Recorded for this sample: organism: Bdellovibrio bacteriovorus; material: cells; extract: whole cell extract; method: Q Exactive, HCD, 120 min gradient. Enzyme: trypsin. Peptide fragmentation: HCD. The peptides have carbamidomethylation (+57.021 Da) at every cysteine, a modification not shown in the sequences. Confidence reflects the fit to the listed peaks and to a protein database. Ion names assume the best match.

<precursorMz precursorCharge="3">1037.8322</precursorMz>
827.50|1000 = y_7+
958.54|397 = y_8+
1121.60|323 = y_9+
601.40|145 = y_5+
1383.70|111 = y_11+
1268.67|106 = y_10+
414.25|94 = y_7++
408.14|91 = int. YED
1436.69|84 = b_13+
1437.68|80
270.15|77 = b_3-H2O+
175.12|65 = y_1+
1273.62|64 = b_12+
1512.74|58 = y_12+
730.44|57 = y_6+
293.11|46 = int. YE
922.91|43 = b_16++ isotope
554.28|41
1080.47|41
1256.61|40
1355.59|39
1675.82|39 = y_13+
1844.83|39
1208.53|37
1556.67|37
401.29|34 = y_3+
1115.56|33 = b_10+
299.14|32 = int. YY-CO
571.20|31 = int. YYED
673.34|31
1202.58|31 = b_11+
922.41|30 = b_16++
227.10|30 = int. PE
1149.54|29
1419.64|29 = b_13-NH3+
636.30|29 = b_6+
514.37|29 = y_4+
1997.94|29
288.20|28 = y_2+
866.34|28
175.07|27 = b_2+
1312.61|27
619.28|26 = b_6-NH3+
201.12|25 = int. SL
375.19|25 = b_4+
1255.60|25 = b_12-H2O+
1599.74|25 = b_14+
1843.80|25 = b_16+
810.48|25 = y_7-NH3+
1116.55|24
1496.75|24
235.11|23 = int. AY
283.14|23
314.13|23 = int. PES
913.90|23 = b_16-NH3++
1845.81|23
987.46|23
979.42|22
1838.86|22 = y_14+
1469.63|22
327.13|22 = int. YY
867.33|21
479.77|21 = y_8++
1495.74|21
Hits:
  SSLSNFQTLHSAYYEDFYMPESLLLR (99%)
Modifications: none; Elemental formula: C142H207N33O44S; Theoretical neutral mass: 3110.4695 Da; Precursor mass error: +1.7 ppm; Backbone bonds with an ion: 19 of 25; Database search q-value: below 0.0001; Organism: Bdellovibrio bacteriovorus; Order not fixed by the main ion series: L3-S4, N5-F6, Q7-H10